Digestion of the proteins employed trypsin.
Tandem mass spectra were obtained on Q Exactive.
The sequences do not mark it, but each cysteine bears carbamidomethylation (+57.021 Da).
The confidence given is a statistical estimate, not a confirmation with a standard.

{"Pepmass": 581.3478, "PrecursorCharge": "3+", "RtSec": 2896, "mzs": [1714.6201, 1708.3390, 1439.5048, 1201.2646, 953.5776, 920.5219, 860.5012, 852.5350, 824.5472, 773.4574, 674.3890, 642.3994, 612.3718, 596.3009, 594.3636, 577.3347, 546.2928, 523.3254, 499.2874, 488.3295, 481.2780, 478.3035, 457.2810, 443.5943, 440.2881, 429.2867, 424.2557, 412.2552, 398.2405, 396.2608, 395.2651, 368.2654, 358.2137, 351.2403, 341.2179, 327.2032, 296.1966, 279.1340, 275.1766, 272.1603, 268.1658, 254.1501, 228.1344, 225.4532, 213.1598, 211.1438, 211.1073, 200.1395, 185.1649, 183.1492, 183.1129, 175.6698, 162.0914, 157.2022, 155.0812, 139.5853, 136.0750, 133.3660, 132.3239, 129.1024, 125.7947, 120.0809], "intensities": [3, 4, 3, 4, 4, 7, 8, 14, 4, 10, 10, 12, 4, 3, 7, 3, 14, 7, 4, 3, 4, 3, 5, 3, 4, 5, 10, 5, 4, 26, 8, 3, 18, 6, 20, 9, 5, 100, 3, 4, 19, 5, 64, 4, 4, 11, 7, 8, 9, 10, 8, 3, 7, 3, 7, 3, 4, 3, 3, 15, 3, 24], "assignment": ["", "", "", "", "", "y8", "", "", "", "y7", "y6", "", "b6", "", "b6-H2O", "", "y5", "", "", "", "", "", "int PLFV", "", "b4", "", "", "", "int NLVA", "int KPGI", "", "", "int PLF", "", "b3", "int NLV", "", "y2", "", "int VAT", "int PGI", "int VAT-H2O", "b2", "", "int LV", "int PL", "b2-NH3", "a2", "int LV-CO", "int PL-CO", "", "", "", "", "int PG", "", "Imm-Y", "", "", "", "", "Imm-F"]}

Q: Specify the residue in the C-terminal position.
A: It is tyrosine (Y).

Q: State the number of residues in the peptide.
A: The peptide has 16 residues.

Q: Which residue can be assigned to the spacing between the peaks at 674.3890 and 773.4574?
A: Here the gap is 99.0684, a match for valine (V) with its residue mass of 99.0684.

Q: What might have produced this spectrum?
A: LNLVATPLFVKPGIPY, probability 99%

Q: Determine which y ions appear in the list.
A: y2, y5, y6, y7 and y8.

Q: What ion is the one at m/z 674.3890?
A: That's y6 at m/z 674.3890, in other words the last 6 residues (KPGIPY), charge 1+.

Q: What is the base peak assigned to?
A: The peak at m/z 279.1340 is the ion y2, which here means the last 2 residues (PY), charge 1+.

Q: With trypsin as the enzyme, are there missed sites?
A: The peptide contains none.